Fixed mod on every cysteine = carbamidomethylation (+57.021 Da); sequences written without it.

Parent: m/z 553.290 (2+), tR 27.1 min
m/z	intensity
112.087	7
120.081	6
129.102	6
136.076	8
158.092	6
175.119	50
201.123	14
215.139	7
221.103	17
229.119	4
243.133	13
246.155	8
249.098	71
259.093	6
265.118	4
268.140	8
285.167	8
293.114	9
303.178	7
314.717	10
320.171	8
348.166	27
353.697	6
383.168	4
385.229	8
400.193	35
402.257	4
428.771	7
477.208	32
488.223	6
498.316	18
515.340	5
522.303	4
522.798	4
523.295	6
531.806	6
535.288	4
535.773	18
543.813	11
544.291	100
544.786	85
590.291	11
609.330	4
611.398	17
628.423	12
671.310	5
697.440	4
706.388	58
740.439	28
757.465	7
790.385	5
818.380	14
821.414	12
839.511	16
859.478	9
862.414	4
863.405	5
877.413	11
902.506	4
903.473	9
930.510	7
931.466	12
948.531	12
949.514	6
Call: QRDPSSFLR (99%)
Theoretical neutral mass: 1104.5676 Da | Share of listed intensity explained: 27% | Precursor neutral mass: 1104.565 Da | Residues the ladder does not order: Q1-R2
Peak assignments:
- imm. R-NH3, 112.087
- imm. F, 120.081
- y1-NH3, 158.092
- y1, 175.119
- b2-NH3, 268.140
- b2, 285.167
- y6++, 353.697
- b3-NH3, 383.168
- b3, 400.193
- y4, 522.303
- y5, 609.330
- b6, 671.310
- y6, 706.388
- a7, 790.385
- b7, 818.380
- y7, 821.414
- a8, 903.473
- b8, 931.466

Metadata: Recorded for this sample: run type: standard. Spectra were acquired by HCD fragmentation. The sample consists of synthetic peptides.